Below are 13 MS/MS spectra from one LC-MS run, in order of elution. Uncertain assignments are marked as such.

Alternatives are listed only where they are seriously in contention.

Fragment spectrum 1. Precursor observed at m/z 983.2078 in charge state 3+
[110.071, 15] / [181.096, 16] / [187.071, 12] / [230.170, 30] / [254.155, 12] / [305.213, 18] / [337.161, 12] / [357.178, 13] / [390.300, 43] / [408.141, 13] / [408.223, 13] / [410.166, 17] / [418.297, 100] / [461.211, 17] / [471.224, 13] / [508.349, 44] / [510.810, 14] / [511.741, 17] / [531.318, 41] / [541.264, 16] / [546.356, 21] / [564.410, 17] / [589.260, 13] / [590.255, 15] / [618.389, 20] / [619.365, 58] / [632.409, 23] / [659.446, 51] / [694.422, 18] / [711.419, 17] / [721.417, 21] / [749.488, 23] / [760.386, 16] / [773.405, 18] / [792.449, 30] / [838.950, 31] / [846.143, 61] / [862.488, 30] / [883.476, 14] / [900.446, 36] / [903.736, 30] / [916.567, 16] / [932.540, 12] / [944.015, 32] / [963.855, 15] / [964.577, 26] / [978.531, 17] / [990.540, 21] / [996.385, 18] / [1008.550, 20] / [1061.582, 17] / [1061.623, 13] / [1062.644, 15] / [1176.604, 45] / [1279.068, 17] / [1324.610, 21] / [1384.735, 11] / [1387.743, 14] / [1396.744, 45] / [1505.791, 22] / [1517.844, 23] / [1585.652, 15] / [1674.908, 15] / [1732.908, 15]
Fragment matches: {"508.349": "y2", "749.488": "y4", "964.577": "y6", "1061.623": "y7", "531.318": "y7 2+", "1008.550": "y12 2+", "418.297": "b1", "546.356": "b2", "659.446": "b3", "932.540": "b6", "1061.582": "b7", "1176.604": "b8", "944.015": "b11 2+", "618.389": "y3-H2O", "619.365": "y3-NH3", "390.300": "a1", "408.141": "EN[Deamidated]Y internal", "305.213": "cleaved tag"}
Ranking:
- [TMTpro]-LQIASDEN[Deamidated]YK[TMTpro]DPTNLQGK[TMTpro] (99%)
Calculated monoisotopic mass: 2946.6120 Da | Precursor error: -3.5 ppm | Order taken from the database: A4-D6, Y9-D11, T13-N14, L15-Q16, G17-K18

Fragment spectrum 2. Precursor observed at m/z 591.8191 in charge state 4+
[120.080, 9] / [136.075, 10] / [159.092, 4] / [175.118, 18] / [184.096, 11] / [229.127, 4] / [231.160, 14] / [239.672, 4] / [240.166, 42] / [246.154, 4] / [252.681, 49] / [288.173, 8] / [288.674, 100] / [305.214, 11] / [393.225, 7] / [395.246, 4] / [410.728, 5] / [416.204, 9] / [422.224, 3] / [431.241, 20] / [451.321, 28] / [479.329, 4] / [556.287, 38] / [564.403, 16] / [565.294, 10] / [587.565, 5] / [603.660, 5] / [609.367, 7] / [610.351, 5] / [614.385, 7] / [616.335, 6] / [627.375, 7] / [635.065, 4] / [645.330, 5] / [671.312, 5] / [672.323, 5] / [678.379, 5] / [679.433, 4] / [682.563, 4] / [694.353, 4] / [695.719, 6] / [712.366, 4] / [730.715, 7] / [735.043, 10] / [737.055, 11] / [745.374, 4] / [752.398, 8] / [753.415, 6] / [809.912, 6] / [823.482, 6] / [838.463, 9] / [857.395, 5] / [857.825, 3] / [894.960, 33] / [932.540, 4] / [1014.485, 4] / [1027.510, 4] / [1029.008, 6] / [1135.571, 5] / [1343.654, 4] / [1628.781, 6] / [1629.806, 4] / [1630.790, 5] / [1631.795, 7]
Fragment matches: {"175.118": "y1", "246.154": "y2", "393.225": "y3", "556.287": "y4", "671.312": "y5", "857.395": "y6", "752.398": "y9 2+", "809.912": "y10 2+", "894.960": "y12 2+", "231.160": "b1 2+", "288.674": "b2 2+", "431.241": "b5 2+", "603.660": "b10 3+", "730.715": "b13 3+", "229.127": "y2-NH3", "694.353": "y8-NH3 2+", "616.335": "b3-NH3", "838.463": "b9-H2O 2+", "587.565": "parent-NH3 4+", "120.080": "imm F", "136.075": "imm Y", "159.092": "imm W", "305.214": "cleaved tag"}
Ranking:
- [TMTpro]-RN[Deamidated]GIDVDK[TMTpro]WDYFAR (99%)
Calculated monoisotopic mass: 2363.2519 Da | Precursor error: -2.0 ppm | Order taken from the database: G3-I4, V6-K8

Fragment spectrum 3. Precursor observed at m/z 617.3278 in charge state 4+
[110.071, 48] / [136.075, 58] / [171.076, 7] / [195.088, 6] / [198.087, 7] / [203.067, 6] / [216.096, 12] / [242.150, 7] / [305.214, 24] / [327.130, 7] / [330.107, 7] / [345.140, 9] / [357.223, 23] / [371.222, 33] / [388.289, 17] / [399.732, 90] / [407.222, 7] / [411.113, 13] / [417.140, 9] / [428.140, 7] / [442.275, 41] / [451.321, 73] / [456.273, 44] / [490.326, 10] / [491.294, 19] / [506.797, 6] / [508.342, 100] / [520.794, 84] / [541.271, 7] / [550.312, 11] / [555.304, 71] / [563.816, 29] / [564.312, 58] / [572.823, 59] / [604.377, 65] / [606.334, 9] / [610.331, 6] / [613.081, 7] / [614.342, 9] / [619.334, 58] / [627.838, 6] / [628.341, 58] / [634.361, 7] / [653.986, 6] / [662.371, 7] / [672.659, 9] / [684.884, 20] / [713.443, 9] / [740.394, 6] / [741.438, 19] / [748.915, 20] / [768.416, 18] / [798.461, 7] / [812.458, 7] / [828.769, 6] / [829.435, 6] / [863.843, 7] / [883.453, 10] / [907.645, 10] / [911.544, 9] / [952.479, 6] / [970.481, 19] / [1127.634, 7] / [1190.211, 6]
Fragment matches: {"451.321": "y1", "508.342": "y2", "768.416": "y4", "883.453": "y5", "970.481": "y6", "491.294": "b1", "604.377": "b2", "741.438": "b3", "371.222": "b3 2+", "798.461": "b4", "399.732": "b4 2+", "911.544": "b5", "456.273": "b5 2+", "520.794": "b6 2+", "564.312": "b7 2+", "628.341": "b8 2+", "684.884": "b9 2+", "748.915": "b10 2+", "952.479": "y6-H2O", "555.304": "b7-H2O 2+", "619.334": "b8-H2O 2+", "740.394": "b10-NH3 2+", "713.443": "a3", "195.088": "HG internal", "198.087": "SQ-H2O internal", "203.067": "SD internal", "216.096": "SQ internal", "242.150": "QI internal", "327.130": "ESQ-H2O internal", "345.140": "ESQ internal", "428.140": "QSDD[Dehydrated] internal", "110.071": "imm H", "136.075": "imm Y", "305.214": "cleaved tag"}
Ranking:
- [TMTpro]-WLHGLESQIQSDD[Dehydrated]YGK[TMTpro] (80%)
- [TMTpro]-WLHGLESQIQSD[Dehydrated]DYGK[TMTpro] (5%)
The peaks do not settle the modification site.

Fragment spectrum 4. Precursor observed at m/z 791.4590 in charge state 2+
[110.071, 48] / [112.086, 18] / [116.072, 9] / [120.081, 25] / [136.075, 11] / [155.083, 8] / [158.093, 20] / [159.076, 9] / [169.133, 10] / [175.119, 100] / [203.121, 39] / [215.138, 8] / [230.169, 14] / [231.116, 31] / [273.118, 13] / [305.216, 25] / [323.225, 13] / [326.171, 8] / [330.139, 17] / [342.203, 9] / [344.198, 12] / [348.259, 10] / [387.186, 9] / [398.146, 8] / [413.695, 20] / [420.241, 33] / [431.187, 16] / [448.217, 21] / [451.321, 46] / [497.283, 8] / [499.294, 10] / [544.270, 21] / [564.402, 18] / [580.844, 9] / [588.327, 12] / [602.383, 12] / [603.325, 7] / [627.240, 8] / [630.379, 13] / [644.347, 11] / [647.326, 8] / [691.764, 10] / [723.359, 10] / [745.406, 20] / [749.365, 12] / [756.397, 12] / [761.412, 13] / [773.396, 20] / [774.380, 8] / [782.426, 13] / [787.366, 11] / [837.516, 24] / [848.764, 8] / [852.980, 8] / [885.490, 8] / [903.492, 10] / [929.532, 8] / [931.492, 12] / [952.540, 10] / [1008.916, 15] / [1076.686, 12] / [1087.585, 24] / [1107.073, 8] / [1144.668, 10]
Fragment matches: {"451.321": "y1", "564.402": "y2", "837.516": "y4", "952.540": "y5", "420.241": "b1", "630.379": "b3", "745.406": "b4", "931.492": "b5", "1144.668": "y7-H2O", "602.383": "a3", "903.492": "a5", "305.216": "cleaved tag"}
Ranking:
- [TMTpro]-DPIDWSLK[TMTpro] (99%)
Calculated monoisotopic mass: 1580.9059 Da | Precursor error: -1.6 ppm | Order taken from the database: P2-I3

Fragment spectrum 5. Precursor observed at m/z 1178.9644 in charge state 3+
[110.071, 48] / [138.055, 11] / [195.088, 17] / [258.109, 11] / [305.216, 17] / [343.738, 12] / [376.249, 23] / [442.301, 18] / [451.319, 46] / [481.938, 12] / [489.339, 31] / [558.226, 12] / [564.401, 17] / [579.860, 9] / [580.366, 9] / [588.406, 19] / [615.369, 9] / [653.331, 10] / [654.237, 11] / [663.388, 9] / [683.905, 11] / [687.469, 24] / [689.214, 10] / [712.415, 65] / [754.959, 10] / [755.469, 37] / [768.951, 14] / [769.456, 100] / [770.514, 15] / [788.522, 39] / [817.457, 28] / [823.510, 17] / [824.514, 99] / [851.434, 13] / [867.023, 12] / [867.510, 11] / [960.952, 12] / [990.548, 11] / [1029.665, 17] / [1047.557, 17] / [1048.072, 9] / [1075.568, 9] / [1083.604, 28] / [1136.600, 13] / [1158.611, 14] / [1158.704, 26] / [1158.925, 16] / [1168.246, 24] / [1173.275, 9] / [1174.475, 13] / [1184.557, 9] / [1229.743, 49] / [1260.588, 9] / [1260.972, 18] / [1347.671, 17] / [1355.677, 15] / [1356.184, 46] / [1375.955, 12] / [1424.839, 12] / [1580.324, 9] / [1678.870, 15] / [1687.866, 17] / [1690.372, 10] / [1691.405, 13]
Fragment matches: {"451.319": "y1", "564.401": "y2", "824.514": "y4", "1083.604": "y7", "376.249": "b1", "489.339": "b2", "588.406": "b3", "687.469": "b4", "788.522": "b5", "1029.665": "b7", "1158.704": "b8", "1229.743": "b9", "683.905": "b10 2+", "712.415": "b11 2+", "768.951": "b12 2+", "867.023": "b14 2+", "1047.557": "b17 2+", "1355.677": "b23 2+", "770.514": "b5-H2O", "195.088": "HG internal", "258.109": "QE internal", "558.226": "PVMDD internal", "110.071": "imm H", "305.216": "cleaved tag", "769.456": "b12 2+ isotope", "1356.184": "b23 2+ isotope"}
Ranking:
- [TMTpro]-ALVVTIQEAHGLPVMDDQTQGSDPYIK[TMTpro] as its M+1 isotope (98%)
Calculated monoisotopic mass: 3532.8733 Da | Order taken from the database: I6-Q7, P13-V14, M15-D17, Q18-Q20, G21-D23, P24-Y25

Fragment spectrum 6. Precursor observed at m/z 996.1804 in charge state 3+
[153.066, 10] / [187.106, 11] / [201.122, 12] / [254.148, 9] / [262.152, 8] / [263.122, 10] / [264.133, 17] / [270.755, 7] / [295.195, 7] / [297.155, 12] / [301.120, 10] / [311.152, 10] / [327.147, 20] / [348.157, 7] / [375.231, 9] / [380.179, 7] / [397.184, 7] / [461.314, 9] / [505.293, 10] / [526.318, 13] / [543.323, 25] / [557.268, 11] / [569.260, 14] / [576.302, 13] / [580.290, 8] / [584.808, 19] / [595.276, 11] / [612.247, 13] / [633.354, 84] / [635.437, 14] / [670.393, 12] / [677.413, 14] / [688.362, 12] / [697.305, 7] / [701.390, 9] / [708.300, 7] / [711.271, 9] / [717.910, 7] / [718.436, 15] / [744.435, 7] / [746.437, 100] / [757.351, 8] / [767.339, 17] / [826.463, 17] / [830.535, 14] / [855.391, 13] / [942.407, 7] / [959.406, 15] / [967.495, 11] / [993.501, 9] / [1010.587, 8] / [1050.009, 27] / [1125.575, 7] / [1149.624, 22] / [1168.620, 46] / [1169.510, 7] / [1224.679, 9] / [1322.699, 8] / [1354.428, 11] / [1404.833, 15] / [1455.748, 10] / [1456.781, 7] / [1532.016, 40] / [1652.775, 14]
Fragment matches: {"262.152": "y2", "375.231": "y3", "543.323": "y5", "701.390": "y7", "1168.620": "y11", "584.808": "y11 2+", "1455.748": "y14", "505.293": "b2", "633.354": "b3", "746.437": "b4", "967.495": "y9-NH3", "576.302": "y11-NH3 2+", "826.463": "b5-NH3", "718.436": "a4"}
Ranking:
- [TMTpro]-AEQIPPC[Carbamidomethyl]LTSESSLPSPWGTPALSR as its M+1 isotope (90%)
Calculated monoisotopic mass: 2984.5238 Da | Order taken from the database: A1-E2, P5-E11, S12-L14, P15-W18, G19-T20, P21-A22, S24-R25

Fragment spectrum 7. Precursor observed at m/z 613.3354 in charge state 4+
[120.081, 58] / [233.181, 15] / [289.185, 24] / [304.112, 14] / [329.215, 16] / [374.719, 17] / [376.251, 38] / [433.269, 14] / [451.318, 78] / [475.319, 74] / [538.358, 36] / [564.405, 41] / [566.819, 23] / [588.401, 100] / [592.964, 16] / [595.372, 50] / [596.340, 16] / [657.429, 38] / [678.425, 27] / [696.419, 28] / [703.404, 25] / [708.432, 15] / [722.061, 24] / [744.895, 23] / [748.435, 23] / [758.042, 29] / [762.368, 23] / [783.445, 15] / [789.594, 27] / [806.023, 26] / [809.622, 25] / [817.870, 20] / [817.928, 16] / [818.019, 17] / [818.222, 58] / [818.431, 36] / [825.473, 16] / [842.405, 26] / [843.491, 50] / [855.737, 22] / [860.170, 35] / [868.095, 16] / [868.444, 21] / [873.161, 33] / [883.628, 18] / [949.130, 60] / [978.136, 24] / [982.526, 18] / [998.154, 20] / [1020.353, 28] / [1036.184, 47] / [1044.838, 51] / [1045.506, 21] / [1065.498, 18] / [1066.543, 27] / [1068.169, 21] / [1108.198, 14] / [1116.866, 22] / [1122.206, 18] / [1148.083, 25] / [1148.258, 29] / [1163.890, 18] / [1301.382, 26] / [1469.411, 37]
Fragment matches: {"451.318": "y1", "595.372": "y3", "696.419": "y4", "843.491": "y5", "376.251": "b1", "475.319": "b2", "588.401": "b3", "748.435": "b4", "289.185": "y3-H2O 2+", "825.473": "y5-H2O", "304.112": "DST internal", "120.081": "imm F"}
Ranking:
- [TMTpro]-AVLC[Carbamidomethyl]VDSTDDLLFTGSK[TMTpro] as its M+1 isotope (99%)
Calculated monoisotopic mass: 2448.3067 Da | Order taken from the database: V5-L12, G15-S16

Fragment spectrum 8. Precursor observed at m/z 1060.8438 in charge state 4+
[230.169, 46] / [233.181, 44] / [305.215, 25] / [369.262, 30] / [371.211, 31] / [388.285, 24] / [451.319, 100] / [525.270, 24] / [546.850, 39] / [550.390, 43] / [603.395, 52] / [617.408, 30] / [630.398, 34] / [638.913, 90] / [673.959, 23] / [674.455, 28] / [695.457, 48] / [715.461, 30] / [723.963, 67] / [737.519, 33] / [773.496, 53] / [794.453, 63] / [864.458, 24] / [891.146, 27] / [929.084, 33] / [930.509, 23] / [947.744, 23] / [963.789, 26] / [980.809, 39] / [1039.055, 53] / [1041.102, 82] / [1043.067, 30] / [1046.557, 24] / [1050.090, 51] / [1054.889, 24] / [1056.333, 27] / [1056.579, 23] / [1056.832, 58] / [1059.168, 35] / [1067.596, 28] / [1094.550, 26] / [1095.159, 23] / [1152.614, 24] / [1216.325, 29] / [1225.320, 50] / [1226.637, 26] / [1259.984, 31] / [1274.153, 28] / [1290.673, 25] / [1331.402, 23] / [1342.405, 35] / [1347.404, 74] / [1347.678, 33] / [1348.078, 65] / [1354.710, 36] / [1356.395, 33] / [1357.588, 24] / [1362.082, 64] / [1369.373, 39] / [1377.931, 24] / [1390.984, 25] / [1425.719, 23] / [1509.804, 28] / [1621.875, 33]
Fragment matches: {"451.319": "y1", "550.390": "y2", "794.453": "y4", "930.509": "y10 2+", "1152.614": "y14 2+", "1347.678": "y18 2+", "1425.719": "y20 2+", "737.519": "b1", "369.262": "b1 2+", "1274.153": "y17-H2O 2+", "305.215": "cleaved tag"}
Ranking:
- [TMTpro]-K[TMTpro]PTRLAIGVEGGFDLSEEK[TMTpro]FELDEDVK[TMTpro] as its M+2 isotope (40%)

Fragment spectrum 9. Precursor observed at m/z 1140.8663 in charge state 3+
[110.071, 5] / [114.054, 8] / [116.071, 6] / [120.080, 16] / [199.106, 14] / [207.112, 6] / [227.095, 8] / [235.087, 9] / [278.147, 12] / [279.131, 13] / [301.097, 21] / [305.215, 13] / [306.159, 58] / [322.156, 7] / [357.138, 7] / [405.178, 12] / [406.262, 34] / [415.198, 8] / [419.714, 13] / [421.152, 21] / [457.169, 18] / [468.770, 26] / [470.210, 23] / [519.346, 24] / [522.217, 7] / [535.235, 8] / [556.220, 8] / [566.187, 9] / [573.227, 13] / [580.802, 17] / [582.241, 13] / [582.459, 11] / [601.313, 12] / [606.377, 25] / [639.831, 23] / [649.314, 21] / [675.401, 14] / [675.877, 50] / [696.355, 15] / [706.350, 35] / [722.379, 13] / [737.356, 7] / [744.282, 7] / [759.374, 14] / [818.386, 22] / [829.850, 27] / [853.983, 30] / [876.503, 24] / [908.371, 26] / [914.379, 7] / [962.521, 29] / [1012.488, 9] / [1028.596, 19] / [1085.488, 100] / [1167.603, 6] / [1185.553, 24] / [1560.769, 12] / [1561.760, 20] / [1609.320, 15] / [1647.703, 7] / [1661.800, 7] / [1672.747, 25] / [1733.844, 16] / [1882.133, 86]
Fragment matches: {"306.159": "y2", "744.282": "y5", "914.379": "y7", "406.262": "b1", "519.346": "b2", "606.377": "b3", "962.521": "b7", "120.080": "imm F", "305.215": "cleaved tag"}
Ranking:
- [TMTpro]-TLSPGDSFSTFDTPYC[Carbamidomethyl]RVGLGIC[Carbamidomethyl]YDMR as its M+1 isotope (80%)

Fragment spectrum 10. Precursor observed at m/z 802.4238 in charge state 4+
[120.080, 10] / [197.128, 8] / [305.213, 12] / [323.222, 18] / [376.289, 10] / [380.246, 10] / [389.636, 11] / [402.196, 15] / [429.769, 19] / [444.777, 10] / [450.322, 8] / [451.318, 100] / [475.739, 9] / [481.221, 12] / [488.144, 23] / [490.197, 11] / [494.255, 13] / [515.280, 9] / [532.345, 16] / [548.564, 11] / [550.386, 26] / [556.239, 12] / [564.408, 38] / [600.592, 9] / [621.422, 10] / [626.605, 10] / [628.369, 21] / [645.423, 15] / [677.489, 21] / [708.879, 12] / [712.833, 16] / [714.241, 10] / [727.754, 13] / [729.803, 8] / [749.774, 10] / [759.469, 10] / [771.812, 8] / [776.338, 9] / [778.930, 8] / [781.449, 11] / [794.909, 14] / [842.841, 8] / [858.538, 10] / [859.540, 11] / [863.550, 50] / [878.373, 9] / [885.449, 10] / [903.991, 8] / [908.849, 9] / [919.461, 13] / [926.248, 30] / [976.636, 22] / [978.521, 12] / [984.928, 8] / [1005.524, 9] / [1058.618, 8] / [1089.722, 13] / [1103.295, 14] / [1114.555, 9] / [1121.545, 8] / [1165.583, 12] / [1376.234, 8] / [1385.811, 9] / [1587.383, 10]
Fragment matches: {"451.318": "y1", "550.386": "y2", "621.422": "y3", "532.345": "b2", "645.423": "b3", "759.469": "b4", "858.538": "b5", "488.144": "PDC[Carbamidomethyl]D internal", "714.241": "PEPDC[Carbamidomethyl]D internal", "305.213": "cleaved tag", "859.540": "b5 isotope"}
Ranking:
- [TMTpro]-NLINVLMNESPDPEPDC[Carbamidomethyl]DILAVK[TMTpro] as its M+2 isotope (85%)
Calculated monoisotopic mass: 3203.6703 Da | Order taken from the database: N1-L2, L6-L20

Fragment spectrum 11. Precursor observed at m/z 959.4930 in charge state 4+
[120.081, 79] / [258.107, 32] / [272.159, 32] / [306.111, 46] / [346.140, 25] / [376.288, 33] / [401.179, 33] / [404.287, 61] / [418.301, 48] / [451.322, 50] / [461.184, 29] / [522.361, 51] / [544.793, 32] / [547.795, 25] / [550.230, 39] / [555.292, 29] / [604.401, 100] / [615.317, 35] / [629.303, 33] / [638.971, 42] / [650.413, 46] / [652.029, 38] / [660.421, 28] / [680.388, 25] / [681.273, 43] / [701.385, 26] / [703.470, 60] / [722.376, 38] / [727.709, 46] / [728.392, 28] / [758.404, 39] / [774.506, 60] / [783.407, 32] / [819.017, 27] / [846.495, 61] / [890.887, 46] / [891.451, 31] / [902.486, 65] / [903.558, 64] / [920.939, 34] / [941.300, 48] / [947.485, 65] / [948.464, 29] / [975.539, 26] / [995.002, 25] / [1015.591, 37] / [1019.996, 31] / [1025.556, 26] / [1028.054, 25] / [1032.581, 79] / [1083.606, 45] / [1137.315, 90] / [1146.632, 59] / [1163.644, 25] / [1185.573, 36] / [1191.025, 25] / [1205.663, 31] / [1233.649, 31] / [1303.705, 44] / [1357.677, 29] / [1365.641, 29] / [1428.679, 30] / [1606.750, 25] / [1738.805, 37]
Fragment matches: {"451.322": "y1", "522.361": "y2", "650.413": "y4", "902.486": "y6", "1015.591": "y7", "947.485": "y14 2+", "404.287": "b1", "604.401": "b3", "703.470": "b4", "774.506": "b5", "903.558": "b6", "1032.581": "b7", "1146.632": "b8", "1606.750": "y26-NH3 2+", "376.288": "a1", "306.111": "SM[Oxidation]A internal", "550.230": "EC[Carbamidomethyl]FI internal", "681.273": "PFSM[Oxidation]AM internal", "120.081": "imm F"}
Ranking:
- [TMTpro]-VTVVAEENPFSM[Oxidation]AMLLSEEC[Carbamidomethyl]FILDHGAAK[TMTpro] as its M+2 isotope (40%)
- [TMTpro]-VTVVAEENPFSMAM[Oxidation]LLSEEC[Carbamidomethyl]FILDHGAAK[TMTpro] as its M+2 isotope (35%)
- [TMTpro]-VTVVAEENP[Oxidation]FSMAMLLSEEC[Carbamidomethyl]FILDHGAAK[TMTpro] as its M+2 isotope (15%)
The peaks do not settle the modification site.

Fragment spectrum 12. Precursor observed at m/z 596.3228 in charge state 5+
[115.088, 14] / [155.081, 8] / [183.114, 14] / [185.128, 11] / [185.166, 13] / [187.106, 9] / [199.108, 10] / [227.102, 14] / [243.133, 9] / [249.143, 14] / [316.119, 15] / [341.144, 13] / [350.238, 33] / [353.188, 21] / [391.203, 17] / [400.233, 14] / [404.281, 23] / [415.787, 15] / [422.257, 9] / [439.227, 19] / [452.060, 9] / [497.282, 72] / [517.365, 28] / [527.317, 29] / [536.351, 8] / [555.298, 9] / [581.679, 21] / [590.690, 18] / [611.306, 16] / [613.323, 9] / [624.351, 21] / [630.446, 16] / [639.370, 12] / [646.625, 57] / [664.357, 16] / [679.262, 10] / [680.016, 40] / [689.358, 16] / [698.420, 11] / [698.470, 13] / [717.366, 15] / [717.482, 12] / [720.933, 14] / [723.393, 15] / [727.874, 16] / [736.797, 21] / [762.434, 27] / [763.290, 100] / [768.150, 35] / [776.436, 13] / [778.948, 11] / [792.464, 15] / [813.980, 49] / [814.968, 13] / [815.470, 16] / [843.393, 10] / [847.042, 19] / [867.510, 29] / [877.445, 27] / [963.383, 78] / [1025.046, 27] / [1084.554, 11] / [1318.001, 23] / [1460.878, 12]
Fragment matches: {"400.233": "y4", "497.282": "y5", "249.143": "y5 2+", "877.445": "y9", "439.227": "y9 2+", "404.281": "b1", "517.365": "b2", "630.446": "b3", "717.482": "b4", "353.188": "y7-H2O 2+"}
Ranking:
- [TMTpro]-VLLSLAEDVLTVSPADGDPGPEPGAPR as its M+1 isotope (90%)
Calculated monoisotopic mass: 2975.5776 Da | Order taken from the database: L5-D18, P19-E22, G24-R27

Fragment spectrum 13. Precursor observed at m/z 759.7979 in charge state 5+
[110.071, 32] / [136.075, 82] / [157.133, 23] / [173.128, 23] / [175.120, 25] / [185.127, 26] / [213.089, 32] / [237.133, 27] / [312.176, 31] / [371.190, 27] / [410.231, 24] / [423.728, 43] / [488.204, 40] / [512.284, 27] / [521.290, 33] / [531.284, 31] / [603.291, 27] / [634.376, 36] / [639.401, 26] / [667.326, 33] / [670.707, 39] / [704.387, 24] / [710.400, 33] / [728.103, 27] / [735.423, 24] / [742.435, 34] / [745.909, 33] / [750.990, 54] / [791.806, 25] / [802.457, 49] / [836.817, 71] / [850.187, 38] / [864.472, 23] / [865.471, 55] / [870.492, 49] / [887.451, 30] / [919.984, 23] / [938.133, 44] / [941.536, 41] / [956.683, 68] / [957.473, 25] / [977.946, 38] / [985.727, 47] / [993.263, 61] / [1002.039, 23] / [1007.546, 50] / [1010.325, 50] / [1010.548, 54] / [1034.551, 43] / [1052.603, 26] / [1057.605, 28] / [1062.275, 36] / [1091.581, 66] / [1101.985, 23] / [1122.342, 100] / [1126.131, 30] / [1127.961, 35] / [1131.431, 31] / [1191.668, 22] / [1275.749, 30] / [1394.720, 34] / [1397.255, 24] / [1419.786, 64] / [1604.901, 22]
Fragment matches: {"175.120": "y1", "312.176": "y2", "742.435": "y6", "870.492": "y7", "1007.546": "y8", "1191.668": "y10", "1419.786": "y12", "710.400": "y12 2+", "745.909": "y13 2+", "802.457": "y14 2+", "1010.548": "y18 2+", "521.290": "b2", "634.376": "b3", "735.423": "b4", "864.472": "b5", "1002.039": "y18-NH3 2+", "371.190": "AIDA internal", "110.071": "imm H", "136.075": "imm Y", "865.471": "b5 isotope"}
Ranking:
- [TMTpro]-DTLTEEETQFYISETVLAIDAIHQLGFIHR as its M+1 isotope (90%)
Calculated monoisotopic mass: 3792.9535 Da | Order taken from the database: D1-T2, E6-I12, S13-V16, I19-D20, A21-I22, L25-I28

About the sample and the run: The sample comes from Homo sapiens. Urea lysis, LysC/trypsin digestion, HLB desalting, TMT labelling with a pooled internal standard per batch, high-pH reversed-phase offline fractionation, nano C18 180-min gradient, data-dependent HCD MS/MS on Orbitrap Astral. Recorded for this sample: run type: fraction series; material: spinal cord tissue; extract: high-pH reversed-phase peptide fraction; fraction: 87. Peptides were generated by digestion with trypsin. Acquired on Orbitrap Astral with HCD.